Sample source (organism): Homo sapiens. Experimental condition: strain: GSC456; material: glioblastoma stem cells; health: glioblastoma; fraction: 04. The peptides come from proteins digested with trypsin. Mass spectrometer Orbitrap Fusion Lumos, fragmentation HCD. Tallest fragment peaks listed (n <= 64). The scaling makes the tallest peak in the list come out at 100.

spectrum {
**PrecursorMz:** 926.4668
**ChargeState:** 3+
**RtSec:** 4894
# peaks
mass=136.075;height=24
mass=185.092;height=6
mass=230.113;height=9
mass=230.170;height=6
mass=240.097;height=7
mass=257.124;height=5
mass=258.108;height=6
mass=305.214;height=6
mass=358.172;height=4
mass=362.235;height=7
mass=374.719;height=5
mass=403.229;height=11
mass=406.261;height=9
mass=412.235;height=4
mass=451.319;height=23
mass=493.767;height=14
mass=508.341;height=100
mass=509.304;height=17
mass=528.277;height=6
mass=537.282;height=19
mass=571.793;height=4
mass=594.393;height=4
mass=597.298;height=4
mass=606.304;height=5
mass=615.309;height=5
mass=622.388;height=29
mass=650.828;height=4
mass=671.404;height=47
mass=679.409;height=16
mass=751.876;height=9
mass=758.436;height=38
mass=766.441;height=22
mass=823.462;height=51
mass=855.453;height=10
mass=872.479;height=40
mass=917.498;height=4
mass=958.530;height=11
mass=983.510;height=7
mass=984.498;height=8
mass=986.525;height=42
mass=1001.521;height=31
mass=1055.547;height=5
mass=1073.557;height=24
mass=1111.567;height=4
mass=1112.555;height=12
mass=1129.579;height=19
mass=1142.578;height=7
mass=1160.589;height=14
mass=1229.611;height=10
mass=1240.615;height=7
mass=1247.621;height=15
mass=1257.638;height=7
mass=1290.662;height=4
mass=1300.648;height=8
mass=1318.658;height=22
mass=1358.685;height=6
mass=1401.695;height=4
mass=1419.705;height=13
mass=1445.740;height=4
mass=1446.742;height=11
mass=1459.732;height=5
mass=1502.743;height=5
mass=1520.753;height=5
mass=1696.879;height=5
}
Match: (tmtpro)-GFLGSGYSSSATTQQENSYGK(tmtpro), probability 99%
Mods: a TMTpro tag on the N-terminus and a TMTpro tag on K21
Elemental formula: C108[13C]14H187N27[15N]4O42
Calculated monoisotopic mass: 2776.3801 Da
Error: -0.5 ppm
Peak identities: 136.075 immonium Y; 230.113 int(TQ); 240.097 int(QE-H2O); 257.124 int(QQ); 258.108 int(QE); 305.214 tag ion; 358.172 int(TQQ); 362.235 b(1); 451.319 y(1); 508.341 y(2); 509.304 b(2); 594.393 a(3); 622.388 b(3); 671.404 y(3); 679.409 b(4); 758.436 y(4); 766.441 b(5); 823.462 b(6); 855.453 y(5)-NH3; 872.479 y(5); 958.530 a(7); 983.510 y(6)-H2O; 984.498 y(6)-NH3; 986.525 b(7); 1001.521 y(6); 1055.547 b(8)-H2O; 1073.557 b(8); 1111.567 y(7)-H2O; 1112.555 y(7)-NH3; 1129.579 y(7); 1142.578 b(9)-H2O; 1160.589 b(9); 1229.611 b(10)-H2O; 1240.615 y(8)-NH3; 1247.621 b(10); 1257.638 y(8); 1290.662 a(11); 1300.648 b(11)-H2O; 1318.658 b(11); 1358.685 y(9); 1401.695 b(12)-H2O; 1419.705 b(12); 1459.732 y(10); 1502.743 b(13)-H2O; 1520.753 b(13)